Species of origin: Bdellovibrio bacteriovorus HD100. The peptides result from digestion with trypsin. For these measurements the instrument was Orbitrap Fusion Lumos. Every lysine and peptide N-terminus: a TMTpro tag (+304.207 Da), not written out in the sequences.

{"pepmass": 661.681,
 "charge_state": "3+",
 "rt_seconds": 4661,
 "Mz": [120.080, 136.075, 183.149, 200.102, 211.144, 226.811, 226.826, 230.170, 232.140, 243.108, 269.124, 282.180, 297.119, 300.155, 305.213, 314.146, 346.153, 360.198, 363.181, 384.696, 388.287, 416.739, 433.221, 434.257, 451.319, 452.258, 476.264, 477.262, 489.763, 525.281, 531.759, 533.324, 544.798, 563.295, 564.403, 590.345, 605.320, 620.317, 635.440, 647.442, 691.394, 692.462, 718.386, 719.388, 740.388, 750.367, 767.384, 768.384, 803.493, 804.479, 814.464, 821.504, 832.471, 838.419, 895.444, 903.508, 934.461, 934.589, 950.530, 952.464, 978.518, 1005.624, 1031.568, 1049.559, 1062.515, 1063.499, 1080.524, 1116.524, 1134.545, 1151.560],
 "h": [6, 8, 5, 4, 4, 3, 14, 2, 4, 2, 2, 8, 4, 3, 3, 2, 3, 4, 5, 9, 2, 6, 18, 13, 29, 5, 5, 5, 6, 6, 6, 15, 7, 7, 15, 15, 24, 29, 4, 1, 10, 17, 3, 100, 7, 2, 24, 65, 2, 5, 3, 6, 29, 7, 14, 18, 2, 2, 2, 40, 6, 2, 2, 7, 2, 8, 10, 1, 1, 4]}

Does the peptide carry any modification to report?
The answer is no.

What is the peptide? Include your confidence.
EVGELAQGGAFGSIMGR
Estimated probability: 0.99

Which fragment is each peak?
b4 719.388; y10 952.464; y6 620.317; b5 832.471; y7 767.384; b6 903.508; b3 590.345; b2 533.324; y9 895.444; b1 434.257; y11 1080.524; a4 691.394; y11-NH3 1063.499; y8 838.419; y5 563.295; y11-H2O++ 531.759; immonium F 120.080; y3 363.181; a5 804.479; y4 476.264; AQ internal 200.102; y2 232.140; y12 1151.560; y3-NH3 346.153; GEL internal 300.155; cleaved tag 305.213; b5-H2O 814.464; QGG internal 243.108; y10-H2O 934.461; AQGG internal 314.146; b7 1031.568; y11-H2O 1062.515
Apparently also in the isolation window: GDQYPIALEGALK [z=3] - y1 451.319; b2 477.262; y2 564.403; b3 605.320; y3 635.440; y4 692.462; b4 768.384; y5 821.504; y6 934.589; b6 978.518; y7 1005.624; b7 1049.559